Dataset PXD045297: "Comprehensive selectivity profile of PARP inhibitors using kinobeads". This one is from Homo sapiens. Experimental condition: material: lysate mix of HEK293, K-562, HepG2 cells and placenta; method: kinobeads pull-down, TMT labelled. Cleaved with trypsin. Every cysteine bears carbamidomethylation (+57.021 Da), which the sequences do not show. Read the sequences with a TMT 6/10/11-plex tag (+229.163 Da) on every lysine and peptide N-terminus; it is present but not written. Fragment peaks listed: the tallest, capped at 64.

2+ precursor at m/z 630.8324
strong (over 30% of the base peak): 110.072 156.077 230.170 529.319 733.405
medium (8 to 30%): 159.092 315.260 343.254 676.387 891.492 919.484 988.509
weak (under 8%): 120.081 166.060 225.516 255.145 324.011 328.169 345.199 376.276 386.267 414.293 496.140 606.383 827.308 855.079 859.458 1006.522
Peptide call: IADFGWSVH, 0.99
Calculated mass: 1259.6502 Da
Neutral mass: 1259.650 Da
Specificity: one end was not made by the enzyme
Peak labels: {"110.072": "immonium H", "120.081": "immonium F", "156.077": "y1", "159.092": "immonium W", "230.170": "intact tag", "255.145": "y2", "315.260": "a1", "343.254": "b1", "414.293": "b2", "529.319": "b3", "676.387": "b4", "733.405": "b5", "891.492": "a6", "919.484": "b6", "988.509": "b7-H2O", "1006.522": "b7"}